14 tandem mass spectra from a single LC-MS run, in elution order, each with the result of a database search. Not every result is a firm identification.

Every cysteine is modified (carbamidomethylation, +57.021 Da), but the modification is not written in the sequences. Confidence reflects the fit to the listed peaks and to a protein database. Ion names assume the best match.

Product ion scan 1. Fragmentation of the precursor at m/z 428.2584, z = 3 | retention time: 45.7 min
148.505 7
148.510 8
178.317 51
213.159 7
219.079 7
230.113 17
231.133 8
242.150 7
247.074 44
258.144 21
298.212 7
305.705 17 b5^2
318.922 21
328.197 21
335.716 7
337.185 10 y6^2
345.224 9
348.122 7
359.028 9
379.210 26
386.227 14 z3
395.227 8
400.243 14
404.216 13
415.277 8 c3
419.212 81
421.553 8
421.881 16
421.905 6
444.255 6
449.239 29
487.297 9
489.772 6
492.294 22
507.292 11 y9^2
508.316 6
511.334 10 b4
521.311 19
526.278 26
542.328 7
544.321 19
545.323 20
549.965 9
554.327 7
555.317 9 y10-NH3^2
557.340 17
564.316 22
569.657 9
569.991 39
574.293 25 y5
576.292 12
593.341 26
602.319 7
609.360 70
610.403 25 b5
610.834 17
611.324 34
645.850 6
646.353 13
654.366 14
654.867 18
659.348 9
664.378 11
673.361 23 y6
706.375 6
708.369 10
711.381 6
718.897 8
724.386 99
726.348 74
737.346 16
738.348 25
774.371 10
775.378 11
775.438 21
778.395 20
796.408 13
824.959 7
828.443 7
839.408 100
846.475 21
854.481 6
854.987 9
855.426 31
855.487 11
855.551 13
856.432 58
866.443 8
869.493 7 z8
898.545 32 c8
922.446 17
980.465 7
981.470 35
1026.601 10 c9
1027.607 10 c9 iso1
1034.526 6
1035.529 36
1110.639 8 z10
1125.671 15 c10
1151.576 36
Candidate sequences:
* RLQLVVGDQVR - 90%
Likely co-fragmented peptide: MDTLFTK/2 at m/z 428.22, with 247.074 b2 | 348.122 b3 | 395.227 y3 | 508.316 y4 | 609.360 y5 | 724.386 y6

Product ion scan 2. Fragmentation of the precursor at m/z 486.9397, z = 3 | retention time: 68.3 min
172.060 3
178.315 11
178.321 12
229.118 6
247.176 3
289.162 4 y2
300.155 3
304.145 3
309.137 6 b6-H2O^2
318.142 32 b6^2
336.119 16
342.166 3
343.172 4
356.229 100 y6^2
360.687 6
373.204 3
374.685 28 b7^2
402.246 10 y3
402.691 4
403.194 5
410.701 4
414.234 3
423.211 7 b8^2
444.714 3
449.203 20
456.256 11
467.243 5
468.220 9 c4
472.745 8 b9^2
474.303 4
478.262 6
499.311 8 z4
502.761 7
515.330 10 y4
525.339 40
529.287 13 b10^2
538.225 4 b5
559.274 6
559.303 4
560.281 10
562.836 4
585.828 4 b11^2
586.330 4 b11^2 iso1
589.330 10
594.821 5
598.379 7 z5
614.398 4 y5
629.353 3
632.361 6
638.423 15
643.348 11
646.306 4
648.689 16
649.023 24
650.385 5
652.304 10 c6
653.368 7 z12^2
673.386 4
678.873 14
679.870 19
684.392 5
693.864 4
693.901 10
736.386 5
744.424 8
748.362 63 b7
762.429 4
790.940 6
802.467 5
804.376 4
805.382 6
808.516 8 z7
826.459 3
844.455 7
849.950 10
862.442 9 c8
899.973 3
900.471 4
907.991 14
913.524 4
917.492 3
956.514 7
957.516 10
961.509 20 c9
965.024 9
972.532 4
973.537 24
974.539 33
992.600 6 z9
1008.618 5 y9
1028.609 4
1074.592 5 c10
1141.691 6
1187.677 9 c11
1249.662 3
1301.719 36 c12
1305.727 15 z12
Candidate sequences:
* HEPSSPLPVLLNR - 99%

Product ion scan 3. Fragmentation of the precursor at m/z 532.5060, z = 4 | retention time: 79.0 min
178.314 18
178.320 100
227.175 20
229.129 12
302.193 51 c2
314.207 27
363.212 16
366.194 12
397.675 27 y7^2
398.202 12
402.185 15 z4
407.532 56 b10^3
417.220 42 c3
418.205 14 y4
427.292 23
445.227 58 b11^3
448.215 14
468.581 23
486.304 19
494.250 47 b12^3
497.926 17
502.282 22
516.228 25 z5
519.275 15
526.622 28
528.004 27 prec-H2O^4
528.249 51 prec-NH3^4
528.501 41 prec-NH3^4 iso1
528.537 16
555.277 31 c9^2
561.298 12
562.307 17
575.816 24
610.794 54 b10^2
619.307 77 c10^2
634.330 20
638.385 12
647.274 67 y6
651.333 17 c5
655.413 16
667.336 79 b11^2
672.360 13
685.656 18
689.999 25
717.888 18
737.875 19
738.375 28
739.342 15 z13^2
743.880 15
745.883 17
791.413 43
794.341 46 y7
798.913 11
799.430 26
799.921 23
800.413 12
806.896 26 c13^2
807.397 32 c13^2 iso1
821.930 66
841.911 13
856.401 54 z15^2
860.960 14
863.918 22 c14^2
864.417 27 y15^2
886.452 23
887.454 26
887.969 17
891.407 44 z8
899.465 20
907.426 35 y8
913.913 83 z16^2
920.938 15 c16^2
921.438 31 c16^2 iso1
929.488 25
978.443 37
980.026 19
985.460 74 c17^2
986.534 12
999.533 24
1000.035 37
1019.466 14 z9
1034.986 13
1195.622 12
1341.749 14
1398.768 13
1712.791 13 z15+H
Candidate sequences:
* RQDHPDVPFQLFDNGGER - 99%

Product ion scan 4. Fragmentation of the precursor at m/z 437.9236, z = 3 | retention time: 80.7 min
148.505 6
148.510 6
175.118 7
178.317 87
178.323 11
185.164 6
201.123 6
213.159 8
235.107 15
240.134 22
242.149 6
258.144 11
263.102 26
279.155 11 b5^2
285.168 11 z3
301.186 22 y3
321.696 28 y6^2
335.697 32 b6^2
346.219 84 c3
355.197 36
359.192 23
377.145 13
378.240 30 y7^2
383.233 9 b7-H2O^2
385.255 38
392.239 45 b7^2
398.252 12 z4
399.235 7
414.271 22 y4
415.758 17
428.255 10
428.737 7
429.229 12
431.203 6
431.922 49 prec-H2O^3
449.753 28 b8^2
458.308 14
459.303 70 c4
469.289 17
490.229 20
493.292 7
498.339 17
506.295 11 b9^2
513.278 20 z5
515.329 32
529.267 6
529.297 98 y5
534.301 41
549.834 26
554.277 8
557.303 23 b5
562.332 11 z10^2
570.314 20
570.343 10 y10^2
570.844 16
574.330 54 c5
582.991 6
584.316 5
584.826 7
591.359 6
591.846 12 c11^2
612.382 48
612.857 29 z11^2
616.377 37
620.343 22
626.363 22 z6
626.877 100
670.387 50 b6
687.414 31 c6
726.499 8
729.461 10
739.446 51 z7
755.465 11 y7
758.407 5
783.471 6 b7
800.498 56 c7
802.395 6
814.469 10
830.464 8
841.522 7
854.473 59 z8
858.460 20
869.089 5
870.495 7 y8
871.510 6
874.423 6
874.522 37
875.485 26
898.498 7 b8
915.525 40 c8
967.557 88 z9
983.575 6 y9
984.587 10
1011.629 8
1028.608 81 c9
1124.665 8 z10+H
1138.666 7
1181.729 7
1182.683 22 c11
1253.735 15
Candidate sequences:
* ATRLDLLDLGPK - 45%
* ATRIDLLDLGPK - 45%
I/L variants: identical fragment masses.

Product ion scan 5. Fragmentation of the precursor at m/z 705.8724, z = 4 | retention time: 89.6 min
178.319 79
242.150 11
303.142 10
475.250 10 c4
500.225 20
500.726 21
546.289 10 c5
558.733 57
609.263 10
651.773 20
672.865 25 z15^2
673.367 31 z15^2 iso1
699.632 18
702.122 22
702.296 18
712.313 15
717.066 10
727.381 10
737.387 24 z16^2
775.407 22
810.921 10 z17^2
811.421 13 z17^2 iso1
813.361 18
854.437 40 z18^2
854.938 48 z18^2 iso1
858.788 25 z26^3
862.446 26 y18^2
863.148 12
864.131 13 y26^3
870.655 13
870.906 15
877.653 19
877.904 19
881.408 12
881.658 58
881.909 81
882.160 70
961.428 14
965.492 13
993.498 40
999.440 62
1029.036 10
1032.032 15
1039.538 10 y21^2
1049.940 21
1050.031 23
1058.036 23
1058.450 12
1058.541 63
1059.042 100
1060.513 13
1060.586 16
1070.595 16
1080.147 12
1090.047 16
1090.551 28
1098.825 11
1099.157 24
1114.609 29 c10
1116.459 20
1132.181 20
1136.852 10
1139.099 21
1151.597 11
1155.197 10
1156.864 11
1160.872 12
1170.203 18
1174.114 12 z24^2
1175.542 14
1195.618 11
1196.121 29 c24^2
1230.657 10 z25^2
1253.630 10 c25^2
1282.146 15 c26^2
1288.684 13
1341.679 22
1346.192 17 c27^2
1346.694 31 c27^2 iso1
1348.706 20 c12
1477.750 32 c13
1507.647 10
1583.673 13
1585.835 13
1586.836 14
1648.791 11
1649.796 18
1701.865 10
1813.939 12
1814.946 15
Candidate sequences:
* TENIALTKPESFESGSGIGVSGLVDGKK - 99%

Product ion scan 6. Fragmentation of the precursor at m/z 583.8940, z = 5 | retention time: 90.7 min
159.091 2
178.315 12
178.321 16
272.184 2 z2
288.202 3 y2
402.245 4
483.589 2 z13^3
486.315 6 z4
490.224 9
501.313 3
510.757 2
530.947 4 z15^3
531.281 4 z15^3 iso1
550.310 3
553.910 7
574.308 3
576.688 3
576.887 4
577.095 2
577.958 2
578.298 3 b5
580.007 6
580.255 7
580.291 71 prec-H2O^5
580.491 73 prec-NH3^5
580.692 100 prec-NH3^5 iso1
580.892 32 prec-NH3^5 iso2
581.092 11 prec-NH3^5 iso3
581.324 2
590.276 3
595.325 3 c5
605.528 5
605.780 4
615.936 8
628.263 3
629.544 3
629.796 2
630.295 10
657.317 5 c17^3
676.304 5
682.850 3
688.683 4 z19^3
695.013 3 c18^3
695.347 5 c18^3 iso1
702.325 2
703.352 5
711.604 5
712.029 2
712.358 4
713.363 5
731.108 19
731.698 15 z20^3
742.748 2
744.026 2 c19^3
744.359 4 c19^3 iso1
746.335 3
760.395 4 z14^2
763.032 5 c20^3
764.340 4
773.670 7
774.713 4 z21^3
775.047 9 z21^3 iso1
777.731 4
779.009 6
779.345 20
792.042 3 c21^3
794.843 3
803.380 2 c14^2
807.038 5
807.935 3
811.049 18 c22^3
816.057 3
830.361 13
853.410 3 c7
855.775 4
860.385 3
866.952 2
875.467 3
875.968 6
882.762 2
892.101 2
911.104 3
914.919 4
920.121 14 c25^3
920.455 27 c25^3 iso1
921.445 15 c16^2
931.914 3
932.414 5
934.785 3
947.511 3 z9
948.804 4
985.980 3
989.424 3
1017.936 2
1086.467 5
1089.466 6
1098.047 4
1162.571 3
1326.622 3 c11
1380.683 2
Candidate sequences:
* GMYLLEEDTKEAAHHVQLM(ox)GSGTILR - 99%

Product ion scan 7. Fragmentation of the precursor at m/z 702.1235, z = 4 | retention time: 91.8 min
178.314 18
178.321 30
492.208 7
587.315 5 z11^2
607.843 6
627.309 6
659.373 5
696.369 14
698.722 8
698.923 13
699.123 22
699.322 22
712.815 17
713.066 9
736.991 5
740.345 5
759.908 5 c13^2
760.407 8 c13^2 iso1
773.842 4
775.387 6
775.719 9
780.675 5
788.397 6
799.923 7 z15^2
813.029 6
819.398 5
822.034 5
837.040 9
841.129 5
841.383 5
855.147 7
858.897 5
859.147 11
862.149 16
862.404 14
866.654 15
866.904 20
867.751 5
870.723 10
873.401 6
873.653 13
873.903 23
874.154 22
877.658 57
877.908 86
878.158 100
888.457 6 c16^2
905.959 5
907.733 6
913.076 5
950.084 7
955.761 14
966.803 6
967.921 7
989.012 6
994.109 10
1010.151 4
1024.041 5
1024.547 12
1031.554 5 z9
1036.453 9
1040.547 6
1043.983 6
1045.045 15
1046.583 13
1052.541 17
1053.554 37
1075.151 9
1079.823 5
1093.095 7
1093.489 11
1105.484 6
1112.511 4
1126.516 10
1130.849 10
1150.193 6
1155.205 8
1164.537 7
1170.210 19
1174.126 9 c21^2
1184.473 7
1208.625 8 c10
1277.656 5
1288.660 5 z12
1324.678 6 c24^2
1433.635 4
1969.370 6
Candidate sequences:
* HVHSLHGYFLRPGDAALPVVYSVDR - 90%

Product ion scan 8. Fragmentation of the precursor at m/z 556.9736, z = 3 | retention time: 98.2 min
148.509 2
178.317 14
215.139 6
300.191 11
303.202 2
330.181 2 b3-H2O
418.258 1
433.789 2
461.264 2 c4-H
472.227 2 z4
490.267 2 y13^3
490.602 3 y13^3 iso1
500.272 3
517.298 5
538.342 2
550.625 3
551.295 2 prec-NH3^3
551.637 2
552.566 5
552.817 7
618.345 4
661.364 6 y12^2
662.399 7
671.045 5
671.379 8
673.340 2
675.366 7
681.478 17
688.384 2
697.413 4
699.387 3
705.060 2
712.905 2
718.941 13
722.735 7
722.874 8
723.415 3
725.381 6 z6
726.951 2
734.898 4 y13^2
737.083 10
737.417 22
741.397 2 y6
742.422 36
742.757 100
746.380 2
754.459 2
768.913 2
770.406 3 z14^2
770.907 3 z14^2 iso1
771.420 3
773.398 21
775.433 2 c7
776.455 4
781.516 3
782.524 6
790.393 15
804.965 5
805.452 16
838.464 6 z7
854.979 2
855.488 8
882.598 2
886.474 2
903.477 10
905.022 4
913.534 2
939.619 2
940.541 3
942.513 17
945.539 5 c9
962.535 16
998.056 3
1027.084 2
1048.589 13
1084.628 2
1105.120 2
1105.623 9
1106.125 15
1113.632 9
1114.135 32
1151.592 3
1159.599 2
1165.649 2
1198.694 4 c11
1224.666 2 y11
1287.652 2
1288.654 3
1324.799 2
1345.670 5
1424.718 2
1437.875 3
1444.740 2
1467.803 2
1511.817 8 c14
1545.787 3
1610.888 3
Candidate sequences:
* LSFPDVVGLRPTPDR - 90%

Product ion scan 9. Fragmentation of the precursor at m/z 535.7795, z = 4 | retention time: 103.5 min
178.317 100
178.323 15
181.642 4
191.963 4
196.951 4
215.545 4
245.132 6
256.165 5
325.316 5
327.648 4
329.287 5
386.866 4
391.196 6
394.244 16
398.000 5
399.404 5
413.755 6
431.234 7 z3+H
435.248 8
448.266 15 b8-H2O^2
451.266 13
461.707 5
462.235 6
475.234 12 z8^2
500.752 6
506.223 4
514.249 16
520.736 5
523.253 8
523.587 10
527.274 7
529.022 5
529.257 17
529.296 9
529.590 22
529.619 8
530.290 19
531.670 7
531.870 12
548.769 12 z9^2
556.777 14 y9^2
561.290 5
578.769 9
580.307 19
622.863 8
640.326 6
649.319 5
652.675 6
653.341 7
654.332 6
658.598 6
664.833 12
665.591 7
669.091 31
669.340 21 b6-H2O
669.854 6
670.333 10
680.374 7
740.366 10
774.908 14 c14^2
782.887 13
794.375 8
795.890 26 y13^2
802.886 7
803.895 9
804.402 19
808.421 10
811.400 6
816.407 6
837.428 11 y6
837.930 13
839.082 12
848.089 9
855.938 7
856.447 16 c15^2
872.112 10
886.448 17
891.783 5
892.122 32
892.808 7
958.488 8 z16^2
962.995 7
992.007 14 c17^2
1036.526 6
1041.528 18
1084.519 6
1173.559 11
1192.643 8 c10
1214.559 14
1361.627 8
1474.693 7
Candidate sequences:
* AHLEVHLLDFAGDLYDRR - 45%
* AHLEVHILDFAGDLYDRR - 45%
I/L variants: identical fragment masses.

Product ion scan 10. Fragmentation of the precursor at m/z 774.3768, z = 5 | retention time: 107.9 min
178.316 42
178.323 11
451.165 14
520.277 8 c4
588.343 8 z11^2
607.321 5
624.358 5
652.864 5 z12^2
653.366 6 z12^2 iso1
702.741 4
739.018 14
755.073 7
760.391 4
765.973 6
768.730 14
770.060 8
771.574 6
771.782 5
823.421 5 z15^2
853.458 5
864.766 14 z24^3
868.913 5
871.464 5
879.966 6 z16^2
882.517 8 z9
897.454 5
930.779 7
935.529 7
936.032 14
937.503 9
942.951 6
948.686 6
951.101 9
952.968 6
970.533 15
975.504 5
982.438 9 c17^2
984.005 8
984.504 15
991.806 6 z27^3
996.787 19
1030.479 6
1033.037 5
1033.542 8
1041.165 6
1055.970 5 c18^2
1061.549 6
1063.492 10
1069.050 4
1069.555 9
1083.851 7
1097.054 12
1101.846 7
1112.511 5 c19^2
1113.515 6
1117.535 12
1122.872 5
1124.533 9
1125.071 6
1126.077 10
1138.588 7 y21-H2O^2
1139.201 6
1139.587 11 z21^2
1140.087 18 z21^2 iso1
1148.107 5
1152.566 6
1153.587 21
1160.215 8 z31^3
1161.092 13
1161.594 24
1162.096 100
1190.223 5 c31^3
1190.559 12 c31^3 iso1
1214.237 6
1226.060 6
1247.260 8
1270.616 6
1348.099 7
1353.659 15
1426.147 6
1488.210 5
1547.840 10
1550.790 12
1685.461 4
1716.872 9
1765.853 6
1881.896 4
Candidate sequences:
* LPYETQFDEHDAQASVDFIEPDERHTVNIGPAVK - 90%

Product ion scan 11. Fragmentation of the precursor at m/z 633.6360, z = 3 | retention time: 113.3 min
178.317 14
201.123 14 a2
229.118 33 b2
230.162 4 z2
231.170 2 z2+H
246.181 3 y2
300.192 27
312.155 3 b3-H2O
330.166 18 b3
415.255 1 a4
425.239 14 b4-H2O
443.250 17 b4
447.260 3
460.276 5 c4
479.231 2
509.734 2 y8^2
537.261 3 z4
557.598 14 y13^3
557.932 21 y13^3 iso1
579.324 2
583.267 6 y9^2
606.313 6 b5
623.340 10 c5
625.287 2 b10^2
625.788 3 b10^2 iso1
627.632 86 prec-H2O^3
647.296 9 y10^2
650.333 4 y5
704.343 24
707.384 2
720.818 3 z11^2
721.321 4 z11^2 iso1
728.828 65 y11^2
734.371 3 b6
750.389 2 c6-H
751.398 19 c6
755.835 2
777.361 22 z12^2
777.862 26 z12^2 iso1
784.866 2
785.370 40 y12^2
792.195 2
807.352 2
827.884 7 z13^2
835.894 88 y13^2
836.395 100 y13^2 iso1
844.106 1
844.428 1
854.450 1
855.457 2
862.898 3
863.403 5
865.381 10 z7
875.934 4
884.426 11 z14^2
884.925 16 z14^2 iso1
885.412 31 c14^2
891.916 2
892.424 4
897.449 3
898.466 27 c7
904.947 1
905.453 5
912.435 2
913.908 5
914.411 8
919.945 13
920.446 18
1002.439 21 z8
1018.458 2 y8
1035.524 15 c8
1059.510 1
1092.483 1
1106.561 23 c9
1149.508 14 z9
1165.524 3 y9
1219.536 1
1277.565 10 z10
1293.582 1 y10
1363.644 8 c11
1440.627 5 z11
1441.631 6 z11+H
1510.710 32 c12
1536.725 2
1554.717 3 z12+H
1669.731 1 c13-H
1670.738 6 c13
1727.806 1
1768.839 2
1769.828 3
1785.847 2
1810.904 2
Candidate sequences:
* DLTLYQFHACPFCVK - 99%

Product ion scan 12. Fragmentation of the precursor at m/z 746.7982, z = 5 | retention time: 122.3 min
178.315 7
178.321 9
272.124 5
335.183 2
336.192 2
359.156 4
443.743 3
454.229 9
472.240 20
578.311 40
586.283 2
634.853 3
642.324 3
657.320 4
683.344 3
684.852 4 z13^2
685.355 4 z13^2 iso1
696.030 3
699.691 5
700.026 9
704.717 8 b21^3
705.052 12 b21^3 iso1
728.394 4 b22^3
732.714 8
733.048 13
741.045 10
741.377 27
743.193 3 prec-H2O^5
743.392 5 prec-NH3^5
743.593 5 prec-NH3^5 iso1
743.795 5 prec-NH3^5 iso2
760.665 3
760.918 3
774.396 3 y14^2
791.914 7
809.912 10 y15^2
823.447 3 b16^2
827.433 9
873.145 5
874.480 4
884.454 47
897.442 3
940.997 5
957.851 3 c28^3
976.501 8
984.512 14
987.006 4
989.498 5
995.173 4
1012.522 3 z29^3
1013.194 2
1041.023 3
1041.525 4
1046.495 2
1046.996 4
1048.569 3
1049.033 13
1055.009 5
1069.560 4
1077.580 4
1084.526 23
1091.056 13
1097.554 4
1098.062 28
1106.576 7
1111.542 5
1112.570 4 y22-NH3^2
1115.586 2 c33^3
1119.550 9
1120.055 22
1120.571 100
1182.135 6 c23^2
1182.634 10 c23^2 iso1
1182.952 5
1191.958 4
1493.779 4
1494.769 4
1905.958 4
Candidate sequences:
* APKPDAVFGLHVWAGVPAGQIAYRPGPTLASSDDLR - 60%
* something else - 40%

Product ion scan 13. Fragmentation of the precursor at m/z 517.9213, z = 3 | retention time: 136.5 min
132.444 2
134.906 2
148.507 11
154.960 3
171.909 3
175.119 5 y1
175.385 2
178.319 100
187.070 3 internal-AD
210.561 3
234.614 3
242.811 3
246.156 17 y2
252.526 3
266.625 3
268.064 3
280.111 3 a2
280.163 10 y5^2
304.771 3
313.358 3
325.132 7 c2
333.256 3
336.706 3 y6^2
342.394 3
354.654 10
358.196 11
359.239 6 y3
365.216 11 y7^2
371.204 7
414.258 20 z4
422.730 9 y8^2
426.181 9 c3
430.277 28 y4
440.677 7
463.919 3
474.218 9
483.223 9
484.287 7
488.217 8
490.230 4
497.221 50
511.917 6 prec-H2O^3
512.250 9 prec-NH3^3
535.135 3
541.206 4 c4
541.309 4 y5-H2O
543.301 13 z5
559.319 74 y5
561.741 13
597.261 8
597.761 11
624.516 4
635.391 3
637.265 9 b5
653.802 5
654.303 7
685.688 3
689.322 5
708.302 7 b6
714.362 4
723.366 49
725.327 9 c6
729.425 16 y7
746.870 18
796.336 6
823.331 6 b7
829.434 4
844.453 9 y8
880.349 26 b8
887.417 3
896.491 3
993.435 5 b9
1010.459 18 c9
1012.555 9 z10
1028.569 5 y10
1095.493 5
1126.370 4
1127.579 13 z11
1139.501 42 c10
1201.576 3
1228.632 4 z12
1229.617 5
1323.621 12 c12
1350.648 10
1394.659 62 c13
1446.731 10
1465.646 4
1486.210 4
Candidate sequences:
* CFTDIADGIEALAR - 99%

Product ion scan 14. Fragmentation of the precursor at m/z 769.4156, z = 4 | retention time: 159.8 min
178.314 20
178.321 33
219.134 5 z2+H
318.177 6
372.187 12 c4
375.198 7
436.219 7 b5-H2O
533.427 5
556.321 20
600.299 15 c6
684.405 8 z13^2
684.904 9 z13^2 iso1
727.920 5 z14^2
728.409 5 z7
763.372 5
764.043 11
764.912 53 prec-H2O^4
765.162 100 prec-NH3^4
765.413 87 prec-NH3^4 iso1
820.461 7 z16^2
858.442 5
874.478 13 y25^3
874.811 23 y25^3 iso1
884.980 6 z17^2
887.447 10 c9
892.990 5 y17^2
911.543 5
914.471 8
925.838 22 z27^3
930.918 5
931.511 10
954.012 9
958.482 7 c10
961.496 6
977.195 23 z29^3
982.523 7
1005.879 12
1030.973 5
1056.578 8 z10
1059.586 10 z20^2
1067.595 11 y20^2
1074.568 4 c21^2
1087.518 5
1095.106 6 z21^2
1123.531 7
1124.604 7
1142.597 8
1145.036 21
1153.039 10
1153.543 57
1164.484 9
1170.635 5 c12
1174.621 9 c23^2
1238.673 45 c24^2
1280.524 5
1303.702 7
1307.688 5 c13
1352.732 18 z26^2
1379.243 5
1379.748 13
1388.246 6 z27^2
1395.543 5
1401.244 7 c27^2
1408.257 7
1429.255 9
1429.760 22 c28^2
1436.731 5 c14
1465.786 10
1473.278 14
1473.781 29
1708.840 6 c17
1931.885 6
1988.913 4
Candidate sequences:
* EGPAVESISALVHEGQSLVVQVTKDPIGSK - 99%

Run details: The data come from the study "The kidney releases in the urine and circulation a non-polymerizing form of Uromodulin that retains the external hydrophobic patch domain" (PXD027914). The sample: organism: Homo sapiens; method: Orbitrap Fusion Lumos, trypsin digest, EThcD. Digestion was done with trypsin. Fragmentation mode: EThcD.